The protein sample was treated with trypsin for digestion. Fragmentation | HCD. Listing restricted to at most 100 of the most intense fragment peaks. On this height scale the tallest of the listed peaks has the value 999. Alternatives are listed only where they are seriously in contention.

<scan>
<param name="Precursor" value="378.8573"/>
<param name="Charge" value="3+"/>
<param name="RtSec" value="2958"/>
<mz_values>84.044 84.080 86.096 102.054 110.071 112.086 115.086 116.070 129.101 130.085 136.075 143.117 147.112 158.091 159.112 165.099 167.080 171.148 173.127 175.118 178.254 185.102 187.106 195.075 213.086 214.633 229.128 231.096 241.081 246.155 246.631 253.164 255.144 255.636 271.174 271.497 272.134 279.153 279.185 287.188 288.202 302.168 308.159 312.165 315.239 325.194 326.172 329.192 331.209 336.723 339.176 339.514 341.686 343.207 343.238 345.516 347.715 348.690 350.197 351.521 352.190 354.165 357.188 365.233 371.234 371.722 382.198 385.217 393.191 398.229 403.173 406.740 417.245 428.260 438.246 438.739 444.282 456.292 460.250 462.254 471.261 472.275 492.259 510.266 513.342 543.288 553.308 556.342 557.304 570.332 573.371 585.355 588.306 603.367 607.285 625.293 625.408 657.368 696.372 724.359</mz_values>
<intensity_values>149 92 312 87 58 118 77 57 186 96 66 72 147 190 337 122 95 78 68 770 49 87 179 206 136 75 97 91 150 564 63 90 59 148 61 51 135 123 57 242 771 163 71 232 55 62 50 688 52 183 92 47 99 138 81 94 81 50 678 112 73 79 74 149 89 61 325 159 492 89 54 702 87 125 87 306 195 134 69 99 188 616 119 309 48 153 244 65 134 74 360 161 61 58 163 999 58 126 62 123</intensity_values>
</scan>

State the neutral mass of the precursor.
Mass (neutral) 1133.550 Da, computed as (m/z − 1.00728) × 3.

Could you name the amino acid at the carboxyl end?
That is arginine (R).

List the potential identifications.
EELRDVM(ox)AR (very high, 99%)

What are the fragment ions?
175.118 [y1] | 246.155 [y2] | 393.191 [y3] | 492.259 [y4] | 246.631 [y4^2] | 607.285 [y5] | 382.198 [y6^2] | 438.739 [y7^2] | 158.091 [y1-NH3] | 229.128 [y2-NH3] | 329.192 [y3-CH4SO] | 428.260 [y4-CH4SO] | 214.633 [y4-CH4SO^2] | 543.288 [y5-CH4SO] | 350.197 [y6-CH4SO^2] | 406.740 [y7-CH4SO^2] | 241.081 [b2-H2O] | 354.165 [b3-H2O] | 510.266 [b4-H2O] | 255.636 [b4-H2O^2] | 625.293 [b5-H2O] | 724.359 [b6-H2O] | 102.054 [a1] | 231.096 [a2] | 385.217 [LRD internal] | 84.044 [immonium E-H2O] | 86.096 [immonium L/I] | 112.086 [immonium R-NH3]